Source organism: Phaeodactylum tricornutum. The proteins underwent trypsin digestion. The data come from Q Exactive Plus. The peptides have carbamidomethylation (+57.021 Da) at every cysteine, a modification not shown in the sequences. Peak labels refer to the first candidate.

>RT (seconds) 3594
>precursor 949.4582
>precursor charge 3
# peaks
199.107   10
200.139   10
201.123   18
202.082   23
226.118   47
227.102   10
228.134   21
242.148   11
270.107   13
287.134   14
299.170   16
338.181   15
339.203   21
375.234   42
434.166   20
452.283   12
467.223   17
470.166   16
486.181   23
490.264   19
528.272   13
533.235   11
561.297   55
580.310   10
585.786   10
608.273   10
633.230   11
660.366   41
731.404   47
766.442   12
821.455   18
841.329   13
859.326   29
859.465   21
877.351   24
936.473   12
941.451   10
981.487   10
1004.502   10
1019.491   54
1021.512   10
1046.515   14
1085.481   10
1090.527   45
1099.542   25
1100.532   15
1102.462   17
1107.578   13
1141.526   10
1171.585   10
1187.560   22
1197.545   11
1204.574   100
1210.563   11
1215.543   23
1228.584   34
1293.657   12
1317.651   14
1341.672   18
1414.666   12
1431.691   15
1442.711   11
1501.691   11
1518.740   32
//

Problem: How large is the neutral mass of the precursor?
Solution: (m/z − 1.00728) × 3 = 2845.353 Da.

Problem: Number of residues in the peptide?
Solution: Its length is 27 residues.

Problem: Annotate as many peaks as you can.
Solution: 375.234 = y3, 490.264 = y4, 561.297 = y5, 660.366 = y6, 731.404 = y7, 859.465 = y8, 1019.491 = y9, 1090.527 = y10, 1204.574 = y11, 1317.651 = y12, 1431.691 = y13, 1518.740 = y14, 877.351 = b9, 1102.462 = b11, 1215.543 = b12, 1414.666 = y13-NH3, 1501.691 = y14-NH3, 270.107 = b3-H2O, 486.181 = b5-H2O, 1197.545 = b12-H2O, 199.107 = int TP, 200.139 = int NI-CO, 201.123 = int IS, 202.082 = int SN, 226.118 = int PQ, 228.134 = int NI, 242.148 = int QL, 287.134 = int QGT, 299.170 = int INA, 339.203 = int PQL, 452.283 = int PQLI

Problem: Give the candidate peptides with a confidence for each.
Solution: EGTDTSQGTPQLISNINACQAVADTVR - confident, 99%

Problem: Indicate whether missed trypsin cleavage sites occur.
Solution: No, none.

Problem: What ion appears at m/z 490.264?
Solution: m/z 490.264 is labelled y4, which refers to the last 4 residues (DTVR), charge 1+.

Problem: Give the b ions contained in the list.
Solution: b9, b11 and b12.

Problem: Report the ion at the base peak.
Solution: Ion: y11. m/z: 1204.574. Corresponds to the last 11 residues (NACQAVADTVR), charge 1+.